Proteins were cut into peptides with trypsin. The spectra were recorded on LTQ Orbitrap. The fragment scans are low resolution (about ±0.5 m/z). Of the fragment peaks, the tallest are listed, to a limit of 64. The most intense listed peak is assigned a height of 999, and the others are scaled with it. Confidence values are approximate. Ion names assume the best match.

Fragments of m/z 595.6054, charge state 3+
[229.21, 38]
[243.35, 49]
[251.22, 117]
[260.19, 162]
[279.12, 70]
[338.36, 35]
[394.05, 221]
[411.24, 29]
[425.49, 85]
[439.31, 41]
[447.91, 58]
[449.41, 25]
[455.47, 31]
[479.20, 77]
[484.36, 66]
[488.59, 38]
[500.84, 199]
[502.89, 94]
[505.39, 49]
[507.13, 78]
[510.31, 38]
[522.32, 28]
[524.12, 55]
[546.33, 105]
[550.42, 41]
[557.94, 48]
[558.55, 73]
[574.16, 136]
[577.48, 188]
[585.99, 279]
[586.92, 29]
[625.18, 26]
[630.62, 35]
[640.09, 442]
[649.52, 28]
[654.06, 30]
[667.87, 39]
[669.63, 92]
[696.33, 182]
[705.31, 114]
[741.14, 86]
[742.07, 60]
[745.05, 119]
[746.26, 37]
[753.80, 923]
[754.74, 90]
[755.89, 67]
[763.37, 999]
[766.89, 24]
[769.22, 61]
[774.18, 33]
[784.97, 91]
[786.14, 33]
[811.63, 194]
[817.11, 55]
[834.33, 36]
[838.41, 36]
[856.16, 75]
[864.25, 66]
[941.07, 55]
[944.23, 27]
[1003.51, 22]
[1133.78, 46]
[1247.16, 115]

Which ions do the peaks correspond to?
y2 +IK 260.19
y8 2+ 500.84
y10 2+ +YD 640.09
y11 2+ +L 696.33
y12 2+ +D 753.80
y12 3+ 502.89
y13 2+ +D 811.63
b2 +YD 279.12
b3 +D 394.05
b4 +L 507.13
b12 2+ 763.37
y12-H2O 2+ 745.05
b7-H2O 864.25
a2 251.22

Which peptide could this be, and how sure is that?
YDDLYDPYHDLDIK
Certainty: 99%
Also possible: n/a

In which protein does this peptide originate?
Complex III subunit VII (Os07g0205000, A0A0P0X3F5), residues 88 to 101 (not unique: other genes encoding it, 1).

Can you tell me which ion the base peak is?
Assignment for m/z 763.37: b12 2+, i.e. the first 12 residues (YDDLYDPYHDLD), charge 2+.

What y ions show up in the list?
y2, y8, y10, y11, y12 and y13.